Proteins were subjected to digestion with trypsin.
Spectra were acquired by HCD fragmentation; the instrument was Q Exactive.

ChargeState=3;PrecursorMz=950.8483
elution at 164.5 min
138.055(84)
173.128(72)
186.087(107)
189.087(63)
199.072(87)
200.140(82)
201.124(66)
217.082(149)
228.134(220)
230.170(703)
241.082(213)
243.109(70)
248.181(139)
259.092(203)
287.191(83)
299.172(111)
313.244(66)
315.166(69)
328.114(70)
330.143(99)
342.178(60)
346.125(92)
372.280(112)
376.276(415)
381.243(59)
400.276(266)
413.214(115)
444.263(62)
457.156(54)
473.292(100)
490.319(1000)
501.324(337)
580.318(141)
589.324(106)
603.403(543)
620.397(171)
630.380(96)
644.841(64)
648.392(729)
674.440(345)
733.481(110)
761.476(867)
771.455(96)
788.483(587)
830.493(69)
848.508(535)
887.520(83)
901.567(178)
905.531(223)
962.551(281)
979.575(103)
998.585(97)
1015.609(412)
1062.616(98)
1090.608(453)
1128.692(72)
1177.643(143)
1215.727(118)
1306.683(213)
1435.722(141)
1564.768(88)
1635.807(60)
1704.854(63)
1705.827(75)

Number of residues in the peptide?
Residue count: 23.

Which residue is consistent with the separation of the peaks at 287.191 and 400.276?
A gap of 113.085 fits leucine or isoleucine (L/I), residue mass 113.084.

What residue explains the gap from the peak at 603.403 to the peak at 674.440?
The distance between the peaks is 71.037, which fits the residue mass of alanine (A), 71.037.

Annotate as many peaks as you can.
376.276: y(1) +K[+229.1629]; 490.319: y(2) +N; 603.403: y(3) +I; 674.440: y(4) +A; 788.483: y(5) +N; 901.567: y(6) +L; 1015.609: y(7) +N; 1128.692: y(8) +I; 1215.727: y(9) +S; 287.191: b(1) +[+229.1629]-G; 400.276: b(2) +I; 501.324: b(3) +T; 648.392: b(4) +F; 761.476: b(5) +L; 848.508: b(6) +S; 905.531: b(7) +G; 962.551: b(8) +G; 1090.608: b(9) +Q; 1177.643: b(10) +S; 1306.683: b(11) +E; 1435.722: b(12) +E; 1564.768: b(13) +E; 1635.807: b(14) +A; 473.292: y(2)-NH3; 771.455: y(5)-NH3; 998.585: y(7)-NH3; 630.380: b(4)-H2O; 830.493: b(6)-H2O; 887.520: b(7)-H2O; 1705.827: b(15)-NH3; 372.280: a(2); 620.397: a(4); 733.481: a(5); 1062.616: a(9); 173.128: internal LS-CO; 186.087: internal GQ; 189.087: internal SE-CO; 199.072: internal SE-H2O; 200.140: internal IN-CO; 201.124: internal LS; 217.082: internal SE; 228.134: internal IN; 241.082: internal EE-H2O; 243.109: internal GGQ; 259.092: internal EE; 299.172: internal LNA; 315.166: internal SIN; 328.114: internal SEE-H2O; 330.143: internal SGGQ; 342.178: internal NLN; 346.125: internal SEE; 413.214: internal NLNA; 230.170: whole tag

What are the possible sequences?
1. [+229.1629]-GITFLSGGQSEEEASINLNAINK[+229.1629] (confidence 0.99)

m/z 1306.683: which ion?
Assignment for m/z 1306.683: b(11), i.e. the first 11 residues (GITFLSGGQSE), charge 1+.

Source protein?
Fructose-bisphosphate aldolase A (ALDOA, P04075), residues 267 to 289.

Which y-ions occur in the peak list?
y1, y2, y3, y4, y5, y6, y7, y8 and y9.

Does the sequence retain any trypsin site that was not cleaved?
None present.